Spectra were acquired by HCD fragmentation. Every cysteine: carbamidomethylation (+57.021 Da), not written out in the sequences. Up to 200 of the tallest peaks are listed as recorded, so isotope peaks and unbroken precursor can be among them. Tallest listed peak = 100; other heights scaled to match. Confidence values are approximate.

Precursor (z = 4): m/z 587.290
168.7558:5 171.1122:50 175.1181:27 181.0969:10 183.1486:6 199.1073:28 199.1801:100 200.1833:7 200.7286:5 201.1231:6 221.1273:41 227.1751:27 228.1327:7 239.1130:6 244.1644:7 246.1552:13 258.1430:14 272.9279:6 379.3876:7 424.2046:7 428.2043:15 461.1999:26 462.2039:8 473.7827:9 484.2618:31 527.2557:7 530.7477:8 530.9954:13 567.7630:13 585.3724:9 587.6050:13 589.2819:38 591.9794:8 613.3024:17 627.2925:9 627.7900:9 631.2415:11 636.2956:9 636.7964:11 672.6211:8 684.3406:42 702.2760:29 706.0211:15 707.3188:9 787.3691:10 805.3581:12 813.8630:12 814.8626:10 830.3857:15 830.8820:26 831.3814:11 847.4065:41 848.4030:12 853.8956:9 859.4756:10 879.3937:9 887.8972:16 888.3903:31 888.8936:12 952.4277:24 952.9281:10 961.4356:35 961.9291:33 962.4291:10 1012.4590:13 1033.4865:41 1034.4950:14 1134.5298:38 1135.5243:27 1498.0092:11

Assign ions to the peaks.
175.12 y1
246.16 y2
484.26 y4
613.30 y5
684.34 y6
847.41 y7
424.20 y7^2
1033.49 y8
1134.53 y9
567.76 y9^2
636.30 y10^2
830.39 y14^2
887.90 y15^2
961.44 y16^2
707.32 y18^3
530.75 y18^4
227.18 b2
627.29 y10-18^2
879.39 y15-17^2
952.43 y16-18^2
199.18 a2
171.11 int(VA)
181.10 int(PT-18)
199.11 int(PT)
239.11 int(HT)
258.14 int(SVA)
461.20 int(PTFD)
200.18 a2+i
462.20 int(PTFD)+i
531.00 y18^4+i
627.79 y10-18^2+i
636.80 y10^2+i
830.88 y14^2+i
831.38 y14^2+2i
848.40 y7+i
952.93 y16-18^2+i
961.93 y16^2+i
962.43 y16^2+2i
1034.50 y8+i
1135.52 y9+i

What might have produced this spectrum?
LIPTFDSVAMHTWYAETHAR
Confidence: confident, 99%